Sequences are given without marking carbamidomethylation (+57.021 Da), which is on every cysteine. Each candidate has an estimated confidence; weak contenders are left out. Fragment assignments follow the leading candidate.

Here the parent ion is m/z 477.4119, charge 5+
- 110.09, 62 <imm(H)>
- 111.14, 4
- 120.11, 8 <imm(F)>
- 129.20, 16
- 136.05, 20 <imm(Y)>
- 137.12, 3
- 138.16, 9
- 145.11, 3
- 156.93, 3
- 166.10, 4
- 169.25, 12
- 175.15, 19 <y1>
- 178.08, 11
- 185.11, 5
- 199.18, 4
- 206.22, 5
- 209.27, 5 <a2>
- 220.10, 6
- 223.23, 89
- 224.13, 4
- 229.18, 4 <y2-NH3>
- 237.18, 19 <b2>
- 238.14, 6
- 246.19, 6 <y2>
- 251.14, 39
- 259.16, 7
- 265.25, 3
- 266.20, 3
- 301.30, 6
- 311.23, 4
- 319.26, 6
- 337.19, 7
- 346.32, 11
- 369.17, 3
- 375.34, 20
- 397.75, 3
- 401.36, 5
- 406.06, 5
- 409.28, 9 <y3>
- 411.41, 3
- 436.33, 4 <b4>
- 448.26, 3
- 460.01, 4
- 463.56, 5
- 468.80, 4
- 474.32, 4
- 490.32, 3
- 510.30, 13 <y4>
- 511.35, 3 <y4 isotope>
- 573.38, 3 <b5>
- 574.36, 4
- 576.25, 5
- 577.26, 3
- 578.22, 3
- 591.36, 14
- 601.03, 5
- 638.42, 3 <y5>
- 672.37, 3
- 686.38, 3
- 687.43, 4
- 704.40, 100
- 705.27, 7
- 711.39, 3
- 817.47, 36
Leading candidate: VHAQHYFSDDNGSDGDKTYAR
How sure: firm
Formula: C101H143N31O37 | Calculated monoisotopic mass: 2382.0261 Da | Precursor mass error: -1.3 ppm | Intensity explained: 26% | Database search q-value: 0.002 | Stretches of unproven order: V1-H2, A3-Q4, Y6-D16

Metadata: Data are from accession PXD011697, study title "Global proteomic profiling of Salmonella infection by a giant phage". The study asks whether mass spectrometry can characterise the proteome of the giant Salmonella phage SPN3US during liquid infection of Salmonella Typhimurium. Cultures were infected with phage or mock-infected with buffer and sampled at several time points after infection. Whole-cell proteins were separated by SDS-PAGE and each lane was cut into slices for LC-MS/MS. Sample details: organism: Salmonella enterica serovar Typhimurium; material: cells; medium: M9CA medium with glucose. Digestion of the proteins employed trypsin. Mass spectrometer used: Orbitrap Fusion Lumos. Fragment tolerance: 0.5 m/z.